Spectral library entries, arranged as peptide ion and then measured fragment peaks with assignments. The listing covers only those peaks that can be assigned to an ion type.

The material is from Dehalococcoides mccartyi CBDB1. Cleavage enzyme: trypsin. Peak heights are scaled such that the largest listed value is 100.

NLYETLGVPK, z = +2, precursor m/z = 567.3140
    136.076 (15.72) "Imm-Y"
    200.140 (100.00) "a2"
    226.155 (6.23) "y2-H2O"
    228.135 (22.57) "b2"
    244.166 (38.79) "y2"
    343.235 (4.76) "y3"
    391.199 (11.56) "b3"
    614.388 (11.16) "y6"
    725.419 (5.02) "y7-H2O"
    743.431 (38.92) "y7"
    906.495 (91.94) "y8"
Confidence: 99%

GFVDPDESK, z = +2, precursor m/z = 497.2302
    120.081 (15.22) "Imm-F"
    129.102 (1.77) "y1-H2O"
    177.102 (81.54) "a2"
    187.108 (3.75) "int. VD-CO"
    205.097 (26.88) "b2"
    215.103 (6.85) "int. VD"
    234.145 (6.34) "y2"
    288.137 (7.28) "y5^2"
    304.166 (4.90) "b3"
    342.130 (5.84) "int. PDE"
    345.178 (4.21) "y3-H2O"
    363.188 (4.57) "y3"
    429.163 (3.80) "int. PDES"
    457.157 (3.44) "int. DPDE"
    478.215 (3.29) "y4"
    557.257 (4.79) "y5-H2O"
    575.268 (100.00) "y5"
    672.285 (2.26) "y6-H2O"
    690.295 (49.73) "y6"
    789.364 (48.61) "y7"
Confidence: 99%

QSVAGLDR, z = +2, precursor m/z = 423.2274
    175.119 (23.88) "y1"
    198.087 (15.45) "b2-H2O"
    199.071 (4.77) "b2-NH3"
    216.098 (6.28) "b2"
    229.118 (4.02) "int. LD"
    290.145 (5.98) "y2"
    297.154 (5.98) "b3-H2O"
    298.139 (5.61) "b3-NH3"
    369.177 (6.68) "b4-NH3"
    403.231 (4.77) "y3"
    414.222 (71.48) "p-H2O^2"
    425.214 (5.14) "b5-H2O"
    460.252 (73.44) "y4"
    531.289 (100.00) "y5"
    630.358 (37.08) "y6"
    653.329 (6.01) "b7-H2O"
    717.390 (18.46) "y7"
Confidence: 99%

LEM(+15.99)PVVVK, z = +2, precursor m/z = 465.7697
    129.102 (11.03) "y1-H2O"
    147.113 (19.20) "y1"
    197.129 (12.96) "int. PV"
    215.139 (79.81) "a2"
    243.134 (62.20) "b2"
    246.181 (13.80) "y2"
    259.074 (10.21) "int. EM(+15.99)-H2O"
    277.085 (8.84) "int. EM(+15.99)"
    296.197 (13.69) "int. PVV"
    345.250 (20.35) "y3"
    390.171 (20.71) "b3"
    433.770 (17.82) "p-CH4SO^2"
    443.232 (15.20) "int. M(+15.99)PVV"
    541.371 (100.00) "y5"
    624.409 (36.68) "y6-CH4SO"
    688.407 (93.30) "y6"
    753.449 (17.96) "y7-CH4SO"
    817.450 (44.22) "y7"
Confidence: 99%